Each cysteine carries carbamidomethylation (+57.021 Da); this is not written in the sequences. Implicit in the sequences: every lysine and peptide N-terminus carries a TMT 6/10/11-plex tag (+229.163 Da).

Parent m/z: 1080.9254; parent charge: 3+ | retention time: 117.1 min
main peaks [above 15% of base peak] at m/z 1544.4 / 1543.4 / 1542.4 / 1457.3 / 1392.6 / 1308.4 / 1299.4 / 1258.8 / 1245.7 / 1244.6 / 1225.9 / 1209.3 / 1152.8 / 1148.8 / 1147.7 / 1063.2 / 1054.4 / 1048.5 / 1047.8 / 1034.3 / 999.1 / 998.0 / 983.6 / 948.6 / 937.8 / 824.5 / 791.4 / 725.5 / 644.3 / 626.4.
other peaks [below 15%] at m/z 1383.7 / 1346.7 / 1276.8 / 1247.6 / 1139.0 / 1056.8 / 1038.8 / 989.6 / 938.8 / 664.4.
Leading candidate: VEGEFPTEEVTCKEPILVVSYK
Assignment confidence: almost certain
Chemical formula: C139[13C]12H241N28[15N]3O44S | Precursor error: -2.0 ppm | Intensity explained: 65% | Backbone bonds with an ion: 12 of 21 | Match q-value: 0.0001 | Protein's organism: Homo sapiens
Peak assignments: {"626.4": "y3", "725.5": "y4", "824.5": "y5", "937.8": "y6", "1147.7": "y8", "1276.8": "y9", "998.0": "y13^2", "1225.9": "y17^2", "1392.6": "y20^2", "644.3": "b4", "791.4": "b5", "989.6": "b7", "1247.6": "b9", "1346.7": "b10", "1047.8": "b14^2", "1152.8": "b16^2", "1209.3": "b17^2", "1258.8": "b18^2", "1308.4": "b19^2", "1038.8": "b14-18^2", "1299.4": "y18^2 or b19-18^2", "938.8": "y6 M+1", "1148.8": "y8 M+1"}

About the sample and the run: The sample analysed here came from Homo sapiens. Experimental condition: fraction: 5. Proteolytic enzyme: trypsin. The measurements used Orbitrap Fusion Lumos as the mass spectrometer and CID for fragmentation. Expect fragment mass errors of up to 0.5 m/z.